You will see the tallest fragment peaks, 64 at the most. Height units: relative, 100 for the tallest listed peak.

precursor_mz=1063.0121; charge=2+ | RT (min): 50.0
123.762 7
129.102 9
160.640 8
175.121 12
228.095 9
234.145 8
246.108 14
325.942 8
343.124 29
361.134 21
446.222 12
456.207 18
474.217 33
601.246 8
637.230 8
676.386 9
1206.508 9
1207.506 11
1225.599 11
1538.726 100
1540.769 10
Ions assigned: 1538.726 -> y14, 474.217 -> b5, 361.134 -> DSSA internal, 456.207 -> b5-H2O, 246.108 -> SSA internal, 446.222 -> a5, 1225.599 -> y11, 676.386 -> y6, 129.102 -> y1-H2O, 234.145 -> y2, 601.246 -> PTDTAD internal
Ranking:
- IDSSALPTDTADDFTEIVSK (confidence 0.90)
Mods: none; Elemental formula: C91H145N21O37; Theoretical neutral mass: 2124.0110 Da; Mass error: -0.6 ppm; Matched intensity: 69%; Bonds covered: 5 of 19; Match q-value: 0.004; Order not shown by the fragments: I1-A5, P7-D9, T10-F14, T15-V18, S19-K20

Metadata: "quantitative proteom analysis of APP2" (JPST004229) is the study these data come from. The sample originates from Arabidopsis thaliana. The study examines how Rubisco large subunit (RbcL) in Arabidopsis is processed at its N-terminus by chloroplast aminopeptidases (MetAP1C, AMPP2) and the acetyltransferase GNAT7. It asks how disrupting this pathway affects Rubisco assembly, stimulation and stability. This dataset is a quantitative proteome analysis related to AMPP2. Protein cleavage by trypsin. The spectra come from Orbitrap Exploris 480, and fragmentation was by HCD.